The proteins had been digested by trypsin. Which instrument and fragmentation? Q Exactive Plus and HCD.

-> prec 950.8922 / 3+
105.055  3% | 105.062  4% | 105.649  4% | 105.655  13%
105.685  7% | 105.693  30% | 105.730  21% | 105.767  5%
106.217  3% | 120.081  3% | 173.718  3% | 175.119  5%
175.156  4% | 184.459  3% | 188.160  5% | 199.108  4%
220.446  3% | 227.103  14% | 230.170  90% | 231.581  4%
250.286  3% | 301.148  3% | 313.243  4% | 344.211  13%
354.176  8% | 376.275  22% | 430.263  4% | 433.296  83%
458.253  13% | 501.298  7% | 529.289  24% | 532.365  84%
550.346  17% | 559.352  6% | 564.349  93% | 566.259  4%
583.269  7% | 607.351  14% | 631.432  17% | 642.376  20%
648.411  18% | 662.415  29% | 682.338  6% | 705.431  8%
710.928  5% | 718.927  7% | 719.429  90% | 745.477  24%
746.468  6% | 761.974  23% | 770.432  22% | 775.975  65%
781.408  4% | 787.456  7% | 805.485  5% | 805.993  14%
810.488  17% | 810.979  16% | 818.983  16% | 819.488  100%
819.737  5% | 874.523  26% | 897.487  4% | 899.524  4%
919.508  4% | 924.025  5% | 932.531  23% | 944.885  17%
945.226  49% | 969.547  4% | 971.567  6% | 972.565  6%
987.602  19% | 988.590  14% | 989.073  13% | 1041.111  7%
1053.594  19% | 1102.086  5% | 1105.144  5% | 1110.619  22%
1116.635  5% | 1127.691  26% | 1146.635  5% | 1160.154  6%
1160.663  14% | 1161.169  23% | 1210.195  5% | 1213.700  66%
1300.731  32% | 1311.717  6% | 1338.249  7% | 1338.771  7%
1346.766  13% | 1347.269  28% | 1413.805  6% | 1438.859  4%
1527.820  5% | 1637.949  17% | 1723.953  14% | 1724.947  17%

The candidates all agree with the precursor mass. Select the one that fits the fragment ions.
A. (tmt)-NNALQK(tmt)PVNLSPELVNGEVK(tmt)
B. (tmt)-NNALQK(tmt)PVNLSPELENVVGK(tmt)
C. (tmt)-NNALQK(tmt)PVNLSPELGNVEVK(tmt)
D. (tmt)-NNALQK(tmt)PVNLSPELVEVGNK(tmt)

The peptide is (tmt)-NNALQK(tmt)PVNLSPELENVVGK(tmt) (B).

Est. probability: 99%
Ions assigned:
internal PE-CO: 199.108
internal PE: 227.103
whole tag: 230.170
b1: 344.211
y1: 376.275
a2: 430.263
y2: 433.296
b2: 458.253
a3: 501.298
b3: 529.289
y3: 532.365
b6++: 564.349
internal PELEN: 583.269
y9++: 607.351
y4: 631.432
b4: 642.376
b8++: 662.415
internal PELENV: 682.338
b9-NH3++: 710.928
b9++: 719.429
y5: 745.477
b5: 770.432
b10++: 775.975
b11-H2O++: 810.488
b11-NH3++: 810.979
b11++: 819.488
y6: 874.523
b13-NH3++: 924.025
b13++: 932.531
parent-H2O+++: 944.885
parent-NH3+++: 945.226
y7: 987.602
b14++: 989.073
y15++: 1041.111
b15++: 1053.594
y16++: 1105.144
b16++: 1110.619
y8: 1116.635
b6: 1127.691
b17++: 1160.154
b17++ isotope: 1160.663
b17++ 2nd isotope: 1161.169
y9: 1213.700
y10: 1300.731
y11: 1413.805
b11: 1637.949
y14: 1723.953
y14 isotope: 1724.947